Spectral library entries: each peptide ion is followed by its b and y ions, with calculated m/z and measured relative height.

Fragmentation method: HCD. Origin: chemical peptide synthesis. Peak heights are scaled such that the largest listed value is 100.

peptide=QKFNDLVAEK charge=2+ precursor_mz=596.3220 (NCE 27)
147.11	30	y1
257.16	5	b2
276.16	18	y2
347.19	53	y3
404.23	9	b3
446.26	21	y4
468.25	2	y8^2
518.27	1	b4
523.27	2	b9^2
532.29	26	y9^2
559.34	32	y5
633.30	3	b5
674.37	18	y6
746.38	1	b6
788.41	38	y7
845.45	4	b7
916.49	2	b8
935.48	100	y8
1045.53	5	b9
1063.58	3	y9

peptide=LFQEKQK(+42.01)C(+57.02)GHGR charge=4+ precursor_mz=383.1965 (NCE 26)
175.12	2	y1
185.10	7	y3^2
213.61	3	y4^2
232.14	20	y2
261.16	7	b2
293.63	7	y5^2
338.18	8	y8^3
369.20	16	y3
378.68	16	y6^2
423.88	18	y10^3
426.22	36	y4
442.71	12	y7^2
472.90	100	y11^3
506.76	44	y8^2
571.28	88	y9^2
586.25	26	y5
635.31	30	y10^2
756.36	13	y6
884.42	11	y7

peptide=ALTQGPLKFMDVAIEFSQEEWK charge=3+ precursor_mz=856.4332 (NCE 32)
147.11	44	y1
185.13	54	b2
286.18	21	b3
333.19	74	y2
414.23	5	b4
462.23	29	y3
471.26	16	b5
478.78	5	b9^2
591.28	47	y4
601.82	40	b11^2
651.35	14	b12^2
681.39	12	b7
686.87	10	b13^2
719.34	24	y5
806.37	75	y6
809.49	15	b8
953.44	100	y7
956.56	18	b9
1082.48	78	y8
1087.60	16	b10
1195.56	40	y9
1202.62	59	b11
1266.60	24	y10
1301.69	14	b12
1372.73	24	b13
1485.81	6	b14

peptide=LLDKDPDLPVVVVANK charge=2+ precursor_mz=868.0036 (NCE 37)
147.11	29	y1
227.18	45	b2
261.16	67	y2
332.19	67	y3
342.20	25	b3
413.26	3	y8^2
431.26	61	y4
455.75	5	b8^2
470.30	24	b4
504.27	52	b9^2
530.33	44	y5
553.81	21	b10^2
585.32	100	b5
603.34	17	b11^2
629.40	27	y6
682.38	25	b6
697.41	3	y13^2
702.41	3	b13^2
728.47	3	y7
797.40	16	b7
825.52	52	y8
910.49	56	b8
938.60	9	y9
1007.54	3	b9
1053.63	7	y10
1106.61	27	b10
1150.68	52	y11
1205.68	12	b11
1265.71	11	y12
1304.75	3	b12
1508.83	3	y14

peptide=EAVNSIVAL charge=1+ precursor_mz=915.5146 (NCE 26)
201.09	7	b2
203.14	1	y2
300.16	13	b3
302.21	3	y3
414.20	10	b4
415.29	2	y4
501.23	47	b5
502.32	3	y5
614.31	100	b6
616.37	4	y6
713.38	61	b7
784.42	34	b8

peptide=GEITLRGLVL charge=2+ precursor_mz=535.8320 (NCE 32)
132.10	31	y1
187.07	32	b2
231.17	25	y2
300.16	9	b3
670.46	22	y6
727.41	11	b7
771.51	100	y7
840.49	46	b8
884.59	38	y8
939.56	37	b9

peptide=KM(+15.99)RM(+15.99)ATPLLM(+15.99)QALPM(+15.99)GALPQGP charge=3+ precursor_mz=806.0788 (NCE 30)
116.07	20	y1
173.09	37	y2
301.15	6	y3
398.20	100	y4
481.25	1	b8^2
511.29	6	y5
537.79	2	b9^2
611.31	2	b10^2
675.34	3	b11^2
710.86	10	b12^2
751.36	3	b6
767.40	22	b13^2
883.43	5	y9
917.96	4	b16^2
953.47	17	b17^2
961.50	2	b8
996.52	6	y10
1010.02	23	b18^2
1122.57	4	b20^2
1221.62	1	b10
1420.71	1	b12
1533.80	6	b13

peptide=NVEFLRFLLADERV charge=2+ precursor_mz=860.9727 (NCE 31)
214.12	100	b2
343.16	100	b3
490.23	75	b4
603.31	50	b5
689.90	50	y11^2
754.42	25	y12^2
1118.63	25	y9

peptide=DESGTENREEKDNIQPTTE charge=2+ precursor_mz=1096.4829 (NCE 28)
148.06	1	y1
245.08	3	b2
249.11	17	y2
350.16	6	y3
447.21	100	y4
490.18	1	b5
575.27	13	y5
695.79	1	b12^2
752.81	3	b13^2
787.38	3	y13^2
802.39	2	y7
809.35	3	b14^2
873.38	21	b15^2
889.36	3	b8
917.42	1	y8
921.91	5	b16^2
930.93	2	y16^2
972.43	8	b17^2
974.45	8	y17^2
1018.41	4	b9
1022.96	8	b18^2
1038.97	11	y18^2
1045.52	3	y9
1147.45	8	b10
1275.54	5	b11
1390.57	7	b12
1504.61	3	b13
1617.70	10	b14
1745.76	29	b15